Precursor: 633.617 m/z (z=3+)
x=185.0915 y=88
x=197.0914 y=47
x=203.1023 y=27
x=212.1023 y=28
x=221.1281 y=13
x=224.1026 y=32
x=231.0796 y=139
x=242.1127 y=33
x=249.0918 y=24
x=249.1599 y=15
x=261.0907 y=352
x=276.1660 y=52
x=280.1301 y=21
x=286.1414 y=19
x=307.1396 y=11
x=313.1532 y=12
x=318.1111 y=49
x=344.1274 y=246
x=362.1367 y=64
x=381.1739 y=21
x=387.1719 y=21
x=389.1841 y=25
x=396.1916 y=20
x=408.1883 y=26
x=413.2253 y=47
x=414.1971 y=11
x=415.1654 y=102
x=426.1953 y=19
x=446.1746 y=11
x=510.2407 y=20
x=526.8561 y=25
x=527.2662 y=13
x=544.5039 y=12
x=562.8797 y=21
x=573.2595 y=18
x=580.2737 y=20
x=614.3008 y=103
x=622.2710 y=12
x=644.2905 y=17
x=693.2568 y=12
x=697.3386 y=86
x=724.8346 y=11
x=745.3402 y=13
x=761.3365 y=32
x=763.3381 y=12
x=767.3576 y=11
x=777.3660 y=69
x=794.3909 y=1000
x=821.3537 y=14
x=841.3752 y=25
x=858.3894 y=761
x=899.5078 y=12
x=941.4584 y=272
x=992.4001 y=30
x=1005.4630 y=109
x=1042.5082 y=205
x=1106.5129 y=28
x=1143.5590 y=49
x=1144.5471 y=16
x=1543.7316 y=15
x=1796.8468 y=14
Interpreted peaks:
276.1660: y2
413.2253: y3
527.2662: y4
614.3008: y5
761.3365: y6
381.1739: y6²⁺
858.3894: y7
1005.4630: y8
1106.5129: y9
261.0907: b2
362.1367: b3
396.1916: y3-NH3
510.2407: y4-NH3
697.3386: y6-CH4SO
794.3909: y7-CH4SO
841.3752: y7-NH3
941.4584: y8-CH4SO
1042.5082: y9-CH4SO
1143.5590: y10-CH4SO
724.8346: y13-H2O²⁺
197.0914: b2-CH4SO
344.1274: b3-H2O
415.1654: b4-H2O
426.1953: b5-CH4SO
185.0915: int. TT-H2O
203.1023: int. TT
231.0796: int. M[Oxidation]T-H2O
249.0918: int. M[Oxidation]T
Ranked matches:
1. [Acetyl]-AM[Oxidation]TAGTTTTFPM[Oxidation]SNHTR: 99%
Modifications: acetylation on the N-terminus, oxidation on M2 and oxidation on M12; Formula: C77H123N23O29S2; Calculated monoisotopic mass: 1897.8298 Da; Protein: Serine/threonine-protein kinase 38-like (STK38L, Q9Y2H1); Position in protein: 2-18; Organism: Homo sapiens

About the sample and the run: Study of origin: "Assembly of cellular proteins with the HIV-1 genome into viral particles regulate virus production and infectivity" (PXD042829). Sample: Homo sapiens. Sample conditions: strain: SupT1; material: Flag immunoprecipitate from cell lysate. Digestion was done with trypsin. Analysis was carried out on Q Exactive. Fragment m/z values are singly charged equivalents where a charge could be assigned, and as recorded otherwise.